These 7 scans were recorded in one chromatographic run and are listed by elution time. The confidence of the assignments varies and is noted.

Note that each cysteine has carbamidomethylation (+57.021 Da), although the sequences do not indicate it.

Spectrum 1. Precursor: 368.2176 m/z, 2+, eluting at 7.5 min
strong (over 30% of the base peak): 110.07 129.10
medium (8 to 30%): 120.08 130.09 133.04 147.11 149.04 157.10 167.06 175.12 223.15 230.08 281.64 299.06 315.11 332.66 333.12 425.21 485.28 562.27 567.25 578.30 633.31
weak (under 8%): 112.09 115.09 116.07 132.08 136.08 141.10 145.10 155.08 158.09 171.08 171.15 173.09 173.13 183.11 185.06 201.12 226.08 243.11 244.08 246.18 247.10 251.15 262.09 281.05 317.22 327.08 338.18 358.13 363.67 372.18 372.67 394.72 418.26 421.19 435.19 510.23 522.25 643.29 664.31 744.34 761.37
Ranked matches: unassigned

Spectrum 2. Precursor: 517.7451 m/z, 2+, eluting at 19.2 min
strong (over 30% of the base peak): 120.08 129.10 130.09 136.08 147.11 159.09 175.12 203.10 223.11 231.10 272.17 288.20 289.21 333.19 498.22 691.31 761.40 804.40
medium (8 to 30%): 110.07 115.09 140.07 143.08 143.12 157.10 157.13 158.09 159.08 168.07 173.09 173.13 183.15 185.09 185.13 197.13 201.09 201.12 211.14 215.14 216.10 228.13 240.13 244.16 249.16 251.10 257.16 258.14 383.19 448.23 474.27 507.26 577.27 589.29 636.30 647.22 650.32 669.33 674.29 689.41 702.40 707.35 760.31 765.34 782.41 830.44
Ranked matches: {"TEINELCR": 0.80}
Fragment annotation:
- y1-NH3, 158.09
- y1, 175.12
- a2, 203.10
- b2, 231.10
- y3, 448.23
- y4, 577.27
- y5-NH3, 674.29
- y5, 691.31
- y6, 804.40

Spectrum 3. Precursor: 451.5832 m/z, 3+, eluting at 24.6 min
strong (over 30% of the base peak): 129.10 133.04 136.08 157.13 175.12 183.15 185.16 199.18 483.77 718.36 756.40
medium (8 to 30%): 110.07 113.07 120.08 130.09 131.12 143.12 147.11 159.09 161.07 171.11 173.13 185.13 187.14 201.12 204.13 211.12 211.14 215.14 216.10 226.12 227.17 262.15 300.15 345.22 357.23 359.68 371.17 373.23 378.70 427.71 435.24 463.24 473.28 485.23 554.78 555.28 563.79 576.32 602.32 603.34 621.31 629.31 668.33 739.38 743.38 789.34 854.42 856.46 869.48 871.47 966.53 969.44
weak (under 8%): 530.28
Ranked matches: not identified

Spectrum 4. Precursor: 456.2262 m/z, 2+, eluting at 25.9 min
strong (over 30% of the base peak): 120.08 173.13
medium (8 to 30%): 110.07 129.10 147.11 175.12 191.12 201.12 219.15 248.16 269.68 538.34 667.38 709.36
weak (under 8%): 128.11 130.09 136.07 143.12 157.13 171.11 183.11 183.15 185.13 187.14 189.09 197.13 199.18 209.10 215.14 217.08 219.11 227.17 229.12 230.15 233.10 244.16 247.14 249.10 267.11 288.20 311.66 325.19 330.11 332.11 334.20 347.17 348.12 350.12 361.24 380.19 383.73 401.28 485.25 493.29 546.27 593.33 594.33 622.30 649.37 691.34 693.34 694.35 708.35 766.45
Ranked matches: no peptide assigned

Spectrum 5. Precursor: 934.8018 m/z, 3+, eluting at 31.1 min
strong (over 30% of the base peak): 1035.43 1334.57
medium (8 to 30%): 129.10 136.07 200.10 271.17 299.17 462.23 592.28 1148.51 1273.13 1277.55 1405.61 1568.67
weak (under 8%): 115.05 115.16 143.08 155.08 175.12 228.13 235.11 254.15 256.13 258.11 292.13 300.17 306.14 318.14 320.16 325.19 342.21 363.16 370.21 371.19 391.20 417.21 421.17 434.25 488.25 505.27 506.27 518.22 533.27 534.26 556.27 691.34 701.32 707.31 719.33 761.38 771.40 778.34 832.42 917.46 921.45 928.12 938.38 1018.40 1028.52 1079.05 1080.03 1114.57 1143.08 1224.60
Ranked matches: no reliable match
A peptide near this m/z would explain some peaks: AAGVYAGELPCADCSGIR [z=2] - b2 143.08, y1 175.12, b3 200.10, b4 299.17, b5 462.23, b6 533.27, y6 707.31, b9 832.42, y8 938.38, y11 1277.55, y12 1334.57, y13 1405.61, y14 1568.67

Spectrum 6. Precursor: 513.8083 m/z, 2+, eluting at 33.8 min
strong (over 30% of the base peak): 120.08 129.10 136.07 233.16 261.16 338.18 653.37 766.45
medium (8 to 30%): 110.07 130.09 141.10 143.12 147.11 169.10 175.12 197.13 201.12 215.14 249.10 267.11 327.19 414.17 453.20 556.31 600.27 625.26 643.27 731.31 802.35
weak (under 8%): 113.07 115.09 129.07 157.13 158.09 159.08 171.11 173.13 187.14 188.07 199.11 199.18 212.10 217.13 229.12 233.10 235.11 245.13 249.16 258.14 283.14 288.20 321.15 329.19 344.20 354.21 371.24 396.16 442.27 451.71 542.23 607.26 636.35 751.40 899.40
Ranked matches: {"FILPNAPVR": 0.95}
Modified residues: none
Elemental formula: C49H79N13O11
Monoisotopic mass: 1025.6022 Da
Share of listed intensity explained: 50%
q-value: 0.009
Order taken from the database: F1-I2, P7-V8
Fragment annotation:
- imm F, 120.08
- internal-AP-CO, 141.10
- y1-NH3, 158.09
- internal-AP, 169.10
- y1, 175.12
- internal-PV, 197.13
- internal-PN, 212.10
- a2, 233.16
- b2, 261.16
- internal-PNA, 283.14
- y6^2+, 327.19
- y3-NH3, 354.21
- y3, 371.24
- y4, 442.27
- y5, 556.31
- y6, 653.37
- y7, 766.45
Probable co-eluting peptide: EHFAGTPAM[Oxidation]FDFR [z=3] - b2 267.11, b3 414.17, y5 731.31, y6 802.35, y7 899.40

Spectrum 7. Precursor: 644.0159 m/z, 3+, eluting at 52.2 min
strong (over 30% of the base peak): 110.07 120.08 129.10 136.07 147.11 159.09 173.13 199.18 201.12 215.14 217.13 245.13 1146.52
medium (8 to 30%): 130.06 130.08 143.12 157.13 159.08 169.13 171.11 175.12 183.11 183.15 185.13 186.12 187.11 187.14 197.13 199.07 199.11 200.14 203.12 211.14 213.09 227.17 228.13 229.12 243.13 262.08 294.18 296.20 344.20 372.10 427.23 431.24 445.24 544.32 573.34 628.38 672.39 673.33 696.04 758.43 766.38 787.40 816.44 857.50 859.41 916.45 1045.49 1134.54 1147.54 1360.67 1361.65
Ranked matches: none found

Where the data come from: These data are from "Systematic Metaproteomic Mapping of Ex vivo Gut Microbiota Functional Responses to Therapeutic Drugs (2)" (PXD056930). The study tests how 312 therapeutic compounds affect the metaproteomes of six ex vivo cultured human gut microbiota, looking at functional redundancy and antimicrobial resistance proteins. This deposit holds two label-free runs from the drug-screen plates. Recorded for this sample: organism: human gut metagenome; material: feces (ex vivo cultured gut microbiota). Peptides were generated by digestion with trypsin. The measurements used Orbitrap Exploris 480 as the mass spectrometer and HCD for fragmentation.